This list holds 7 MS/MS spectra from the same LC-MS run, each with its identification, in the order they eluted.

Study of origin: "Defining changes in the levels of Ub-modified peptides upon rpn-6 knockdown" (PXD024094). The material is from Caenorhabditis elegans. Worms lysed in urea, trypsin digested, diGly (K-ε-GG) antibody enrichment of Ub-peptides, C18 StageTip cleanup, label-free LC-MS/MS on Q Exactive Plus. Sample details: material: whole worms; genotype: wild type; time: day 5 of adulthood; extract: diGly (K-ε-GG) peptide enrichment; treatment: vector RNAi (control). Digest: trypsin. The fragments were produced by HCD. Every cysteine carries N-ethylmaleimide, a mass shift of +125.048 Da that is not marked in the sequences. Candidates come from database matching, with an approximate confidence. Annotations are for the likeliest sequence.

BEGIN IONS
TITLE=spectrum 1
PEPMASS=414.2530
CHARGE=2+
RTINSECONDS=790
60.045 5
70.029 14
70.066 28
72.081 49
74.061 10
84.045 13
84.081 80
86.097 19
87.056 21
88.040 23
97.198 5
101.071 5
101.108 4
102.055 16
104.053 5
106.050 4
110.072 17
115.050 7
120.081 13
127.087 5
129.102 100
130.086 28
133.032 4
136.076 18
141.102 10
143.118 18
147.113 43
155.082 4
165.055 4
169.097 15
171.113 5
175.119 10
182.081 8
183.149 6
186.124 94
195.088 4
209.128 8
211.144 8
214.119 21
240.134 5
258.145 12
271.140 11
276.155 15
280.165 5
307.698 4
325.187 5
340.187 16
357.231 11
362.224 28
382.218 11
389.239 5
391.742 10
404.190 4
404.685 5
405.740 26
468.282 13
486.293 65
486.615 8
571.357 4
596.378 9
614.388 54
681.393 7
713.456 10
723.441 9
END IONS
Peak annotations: 147.11 is y1; 276.16 is y2; 389.24 is y3; 486.29 is y4; 614.39 is y5; 307.70 is y5(2+); 713.46 is y6; 357.23 is y6(2+); 214.12 is b2; 681.39 is b6; 129.10 is y1-18; 130.09 is y1-17; 258.15 is y2-18; 468.28 is y4-18; 596.38 is y5-18; 325.19 is b3-17; 87.06 is a1; 186.12 is a2; 405.74 is precursor-17(2+); 183.15 is internal PL-28; 211.14 is internal PL; 340.19 is internal PLE; 70.07 is immonium P; 72.08 is immonium V; 84.05 is immonium E-18; 84.08 is immonium K-17; 86.10 is immonium L/I; 101.11 is immonium K; 102.06 is immonium E
Top candidate: NVKPLEK - 0.99

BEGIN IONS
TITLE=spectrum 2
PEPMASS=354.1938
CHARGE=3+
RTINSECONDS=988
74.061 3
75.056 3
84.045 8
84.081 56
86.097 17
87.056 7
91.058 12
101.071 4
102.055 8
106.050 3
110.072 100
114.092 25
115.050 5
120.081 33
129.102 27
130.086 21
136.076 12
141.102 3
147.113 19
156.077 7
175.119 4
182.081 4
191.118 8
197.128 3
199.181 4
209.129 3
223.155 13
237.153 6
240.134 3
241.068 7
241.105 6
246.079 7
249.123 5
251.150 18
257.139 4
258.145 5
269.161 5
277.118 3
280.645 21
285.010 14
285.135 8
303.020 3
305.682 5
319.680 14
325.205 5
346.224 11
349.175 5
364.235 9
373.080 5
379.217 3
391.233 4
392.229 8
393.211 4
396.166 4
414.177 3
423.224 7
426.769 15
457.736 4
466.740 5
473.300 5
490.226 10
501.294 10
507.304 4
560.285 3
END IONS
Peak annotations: 147.11 is y1; 74.06 is y1(2+); 423.22 is y3; 560.29 is y4; 280.65 is y4(2+); 349.18 is y5(2+); 251.15 is b2; 364.24 is b3; 501.29 is b4; 319.68 is b5(2+); 393.21 is b6(2+); 457.74 is b7(2+); 129.10 is y1-18; 130.09 is y1-17; 258.15 is y2-18; 346.22 is b3-18; 223.16 is a2; 473.30 is a4; 249.12 is internal FE-28; 257.14 is internal HF-28; 277.12 is internal FE; 285.14 is internal HF; 396.17 is internal HFE-18; 414.18 is internal HFE; 84.05 is immonium E-18; 84.08 is immonium K-17; 86.10 is immonium L/I; 102.06 is immonium E; 110.07 is immonium H; 120.08 is immonium F
Top candidate: HLIHHFEK - 0.99

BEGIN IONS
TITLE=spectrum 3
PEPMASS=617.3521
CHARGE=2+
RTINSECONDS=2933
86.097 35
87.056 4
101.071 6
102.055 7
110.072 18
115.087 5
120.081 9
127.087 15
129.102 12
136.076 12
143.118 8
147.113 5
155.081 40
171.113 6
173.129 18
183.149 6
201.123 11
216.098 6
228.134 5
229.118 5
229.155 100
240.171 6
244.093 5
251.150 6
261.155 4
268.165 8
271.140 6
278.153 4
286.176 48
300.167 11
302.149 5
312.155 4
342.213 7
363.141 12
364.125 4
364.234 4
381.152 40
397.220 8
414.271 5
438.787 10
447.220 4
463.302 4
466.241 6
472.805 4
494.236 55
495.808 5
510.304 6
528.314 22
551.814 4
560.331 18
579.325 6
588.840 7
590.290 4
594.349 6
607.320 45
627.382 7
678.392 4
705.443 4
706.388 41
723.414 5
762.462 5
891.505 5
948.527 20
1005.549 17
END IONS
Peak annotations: 229.16 is y2; 286.18 is y3; 528.31 is y4; 627.38 is y5; 495.81 is y8(2+); 560.33 is y9(2+); 244.09 is b2; 381.15 is b3; 494.24 is b4; 607.32 is b5; 706.39 is b6; 948.53 is b7; 1005.55 is b8; 268.17 is y3-18; 510.30 is y4-18; 363.14 is b3-18; 364.13 is b3-17; 590.29 is b5-17; 87.06 is a1; 216.10 is a2; 466.24 is a4; 579.33 is a5; 678.39 is a6; 127.09 is internal GP-28; 155.08 is internal GP; 251.15 is internal HL; 300.17 is internal K[+114.0429]G; 342.21 is internal VK[+114.0429]; 364.23 is internal HLI; 397.22 is internal K[+114.0429]GP; 463.30 is internal HLIV; 86.10 is immonium L/I; 102.06 is immonium E; 110.07 is immonium H
Top candidate: NEHLIVK[+114.0429]GPI - 0.99

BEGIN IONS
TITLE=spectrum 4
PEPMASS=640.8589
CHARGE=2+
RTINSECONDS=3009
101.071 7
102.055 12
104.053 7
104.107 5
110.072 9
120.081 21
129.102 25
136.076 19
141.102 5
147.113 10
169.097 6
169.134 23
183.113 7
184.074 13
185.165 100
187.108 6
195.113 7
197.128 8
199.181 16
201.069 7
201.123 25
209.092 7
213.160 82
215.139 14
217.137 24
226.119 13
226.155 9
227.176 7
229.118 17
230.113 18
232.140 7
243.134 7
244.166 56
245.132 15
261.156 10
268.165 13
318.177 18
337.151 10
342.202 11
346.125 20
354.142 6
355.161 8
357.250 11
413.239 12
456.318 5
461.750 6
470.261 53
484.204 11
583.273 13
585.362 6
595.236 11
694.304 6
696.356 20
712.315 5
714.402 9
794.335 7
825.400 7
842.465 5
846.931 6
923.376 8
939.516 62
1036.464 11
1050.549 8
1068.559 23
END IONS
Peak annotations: 147.11 is y1; 244.17 is y2; 357.25 is y3; 456.32 is y4; 585.36 is y5; 714.40 is y6; 842.47 is y7; 939.52 is y8; 470.26 is y8(2+); 1068.56 is y9; 213.16 is b2; 342.20 is b3; 696.36 is b6; 825.40 is b7; 129.10 is y1-18; 226.16 is y2-18; 461.75 is y8-17(2+); 1050.55 is y9-18; 185.17 is a2; 201.12 is internal VE-28; 226.12 is internal PQ; 229.12 is internal VE; 337.15 is internal EPQ-18; 355.16 is internal EPQ; 484.20 is internal EPQE; 583.27 is internal PQEEV; 101.07 is immonium Q; 102.06 is immonium E
Top candidate: IVEPQEEVLPK - 0.99

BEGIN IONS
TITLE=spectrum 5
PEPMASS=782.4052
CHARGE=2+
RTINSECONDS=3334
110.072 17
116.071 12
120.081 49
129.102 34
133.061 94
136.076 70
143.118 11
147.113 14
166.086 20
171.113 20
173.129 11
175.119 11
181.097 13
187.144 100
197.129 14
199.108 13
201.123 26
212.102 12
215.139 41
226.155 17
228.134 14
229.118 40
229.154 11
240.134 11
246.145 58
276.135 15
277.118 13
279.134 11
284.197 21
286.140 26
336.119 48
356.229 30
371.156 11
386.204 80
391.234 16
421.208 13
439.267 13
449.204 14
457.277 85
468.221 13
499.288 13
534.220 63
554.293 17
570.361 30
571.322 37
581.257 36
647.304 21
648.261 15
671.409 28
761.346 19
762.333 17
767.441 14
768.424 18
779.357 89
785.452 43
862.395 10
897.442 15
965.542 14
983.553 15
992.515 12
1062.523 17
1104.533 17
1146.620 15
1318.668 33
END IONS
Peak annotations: 133.06 is y1; 246.15 is y2; 581.26 is y5; 779.36 is y7; 215.14 is b2; 457.28 is b3; 570.36 is b4; 671.41 is b5; 785.45 is b6; 983.55 is b8; 1146.62 is b9; 1318.67 is b11; 228.13 is y2-18; 229.12 is y2-17; 761.35 is y7-18; 762.33 is y7-17; 197.13 is b2-18; 439.27 is b3-18; 767.44 is b6-18; 768.42 is b6-17; 965.54 is b8-18; 187.14 is a2; 171.11 is internal PT-28; 181.10 is internal PT-18; 199.11 is internal PT; 212.10 is internal NP; 286.14 is internal GDL; 336.12 is internal YGD; 356.23 is internal LK[+114.0429]; 449.20 is internal YGDL; 534.22 is internal PTYGD; 571.32 is internal K[+114.0429]LTN; 647.30 is internal PTYGDL; 136.08 is immonium Y
Top candidate: TLK[+114.0429]LTNPTYGDLN - 0.99

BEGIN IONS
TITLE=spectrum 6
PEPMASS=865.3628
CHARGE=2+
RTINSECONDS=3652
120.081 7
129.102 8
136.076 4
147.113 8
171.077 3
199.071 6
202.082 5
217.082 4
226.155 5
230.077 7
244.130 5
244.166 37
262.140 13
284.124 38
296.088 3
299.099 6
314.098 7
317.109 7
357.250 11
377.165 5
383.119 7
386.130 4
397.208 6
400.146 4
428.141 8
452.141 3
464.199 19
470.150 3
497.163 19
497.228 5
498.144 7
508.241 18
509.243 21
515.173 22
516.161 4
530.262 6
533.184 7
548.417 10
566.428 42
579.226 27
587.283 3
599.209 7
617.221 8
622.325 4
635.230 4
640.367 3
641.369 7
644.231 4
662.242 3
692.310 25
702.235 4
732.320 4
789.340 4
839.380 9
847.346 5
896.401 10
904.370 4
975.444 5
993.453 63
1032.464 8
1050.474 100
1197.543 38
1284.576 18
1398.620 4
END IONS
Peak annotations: 147.11 is y1; 262.14 is y2; 377.17 is y3; 464.20 is y4; 579.23 is y5; 692.31 is y6; 839.38 is y7; 896.40 is y8; 993.45 is y9; 497.23 is y9(2+); 1050.47 is y10; 1197.54 is y11; 1284.58 is y12; 1398.62 is y13; 217.08 is b2; 533.18 is b5; 129.10 is y1-18; 244.13 is y2-18; 975.44 is y9-18; 1032.46 is y10-18; 199.07 is b2-18; 314.10 is b3-18; 428.14 is b4-18; 515.17 is b5-18; 516.16 is b5-17; 662.24 is b6-18; 202.08 is internal NS; 230.08 is internal DN; 299.10 is internal SDN-18; 317.11 is internal SDN; 530.26 is internal PGFLD; 120.08 is immonium F
Top candidate: ESDNSFGPGFLDSDDK - 0.99

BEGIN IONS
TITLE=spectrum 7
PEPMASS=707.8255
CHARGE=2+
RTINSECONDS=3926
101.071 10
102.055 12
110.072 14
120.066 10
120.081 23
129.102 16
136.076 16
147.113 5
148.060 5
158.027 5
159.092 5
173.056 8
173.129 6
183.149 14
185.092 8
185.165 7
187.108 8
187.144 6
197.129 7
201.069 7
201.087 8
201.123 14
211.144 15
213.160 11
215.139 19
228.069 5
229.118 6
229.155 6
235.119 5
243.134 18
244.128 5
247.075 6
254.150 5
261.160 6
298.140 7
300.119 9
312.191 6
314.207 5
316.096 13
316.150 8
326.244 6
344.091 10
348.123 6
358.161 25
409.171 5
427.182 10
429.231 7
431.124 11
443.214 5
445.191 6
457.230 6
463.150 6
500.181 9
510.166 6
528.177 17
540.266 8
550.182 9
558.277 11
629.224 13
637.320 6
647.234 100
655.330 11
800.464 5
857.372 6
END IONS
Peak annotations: 120.07 is y1; 348.12 is y2; 463.15 is y3; 550.18 is y4; 647.23 is y5; 857.37 is y7; 243.13 is b2; 358.16 is b3; 457.23 is b4; 558.28 is b5; 655.33 is b6; 102.06 is y1-18; 629.22 is y5-18; 540.27 is b5-18; 637.32 is b6-18; 215.14 is a2; 298.14 is internal DVT-18; 300.12 is internal PSD; 312.19 is internal TPI; 316.15 is internal DVT; 431.12 is internal SDC; 445.19 is internal EDVT; 528.18 is internal PSDC
Top candidate: IEDVTPIPSDCT - 0.99